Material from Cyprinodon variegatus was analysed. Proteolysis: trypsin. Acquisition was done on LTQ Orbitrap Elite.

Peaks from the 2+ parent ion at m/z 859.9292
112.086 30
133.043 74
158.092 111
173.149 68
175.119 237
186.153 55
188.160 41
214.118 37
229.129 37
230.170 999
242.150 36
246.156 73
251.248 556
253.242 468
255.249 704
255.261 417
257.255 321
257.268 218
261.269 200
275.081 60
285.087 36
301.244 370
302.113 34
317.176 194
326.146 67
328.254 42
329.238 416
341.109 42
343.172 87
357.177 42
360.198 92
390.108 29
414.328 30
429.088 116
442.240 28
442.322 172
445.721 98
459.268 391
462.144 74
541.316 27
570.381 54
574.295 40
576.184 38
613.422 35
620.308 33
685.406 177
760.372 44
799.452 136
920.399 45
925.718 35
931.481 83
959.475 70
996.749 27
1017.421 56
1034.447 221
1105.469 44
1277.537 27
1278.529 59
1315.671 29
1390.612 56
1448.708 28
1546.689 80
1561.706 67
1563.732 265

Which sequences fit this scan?
(tmt)-VIQDNC(cam)WDVNAR
Confidence: near certain

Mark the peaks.
- 112.086: imm. R-NH3
- 133.043: imm. C(cam)
- 158.092: y1-NH3
- 175.119: y1
- 229.129: y2-NH3
- 230.170: whole tag
- 246.156: y2
- 301.244: a1
- 329.238: b1
- 343.172: y3-NH3
- 357.177: int. IQD
- 360.198: y3
- 390.108: int. DNC(cam)
- 414.328: a2
- 442.240: y4-NH3
- 442.322: b2
- 459.268: y4
- 462.144: int. C(cam)WD
- 570.381: b3
- 574.295: y5
- 576.184: int. DNC(cam)W
- 685.406: b4
- 760.372: y6
- 799.452: b5
- 920.399: y7
- 931.481: a6
- 959.475: b6
- 1017.421: y8-NH3
- 1034.447: y8
- 1277.537: y10
- 1390.612: y11

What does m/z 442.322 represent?
m/z 442.322 is identified as b2, representing the first 2 residues (VI), charge 1+.